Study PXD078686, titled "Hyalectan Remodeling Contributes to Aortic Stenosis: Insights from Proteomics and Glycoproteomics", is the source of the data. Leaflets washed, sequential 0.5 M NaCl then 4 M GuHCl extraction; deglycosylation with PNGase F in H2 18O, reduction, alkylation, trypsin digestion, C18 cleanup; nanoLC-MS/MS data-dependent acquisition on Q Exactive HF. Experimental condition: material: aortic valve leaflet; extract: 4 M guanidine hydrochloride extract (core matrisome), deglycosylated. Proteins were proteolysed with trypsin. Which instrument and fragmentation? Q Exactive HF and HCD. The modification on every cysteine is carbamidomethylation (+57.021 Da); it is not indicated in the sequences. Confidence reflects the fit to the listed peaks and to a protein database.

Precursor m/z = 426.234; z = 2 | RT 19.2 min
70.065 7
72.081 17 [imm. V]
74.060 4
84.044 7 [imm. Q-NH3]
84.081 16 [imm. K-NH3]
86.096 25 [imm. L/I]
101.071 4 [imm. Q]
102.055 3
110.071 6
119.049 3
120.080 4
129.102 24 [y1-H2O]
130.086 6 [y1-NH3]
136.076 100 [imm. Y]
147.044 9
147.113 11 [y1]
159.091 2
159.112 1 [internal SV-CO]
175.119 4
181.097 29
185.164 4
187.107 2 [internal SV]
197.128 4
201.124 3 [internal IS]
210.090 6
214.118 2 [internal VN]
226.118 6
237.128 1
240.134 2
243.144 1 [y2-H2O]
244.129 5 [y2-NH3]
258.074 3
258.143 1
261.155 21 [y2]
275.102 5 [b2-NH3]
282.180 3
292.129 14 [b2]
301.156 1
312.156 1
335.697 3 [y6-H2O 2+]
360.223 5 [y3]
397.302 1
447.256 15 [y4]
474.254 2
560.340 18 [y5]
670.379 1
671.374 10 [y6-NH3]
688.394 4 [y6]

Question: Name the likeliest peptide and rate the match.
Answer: YQISVNK
Certainty: 99%

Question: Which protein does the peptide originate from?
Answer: Fibrinogen beta chain (FGB, P02675), residues 368 to 374.

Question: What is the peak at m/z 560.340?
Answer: The peak at m/z 560.340 comes from y5, that is, the last 5 residues (ISVNK), charge 1+.

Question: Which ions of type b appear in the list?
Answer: b2.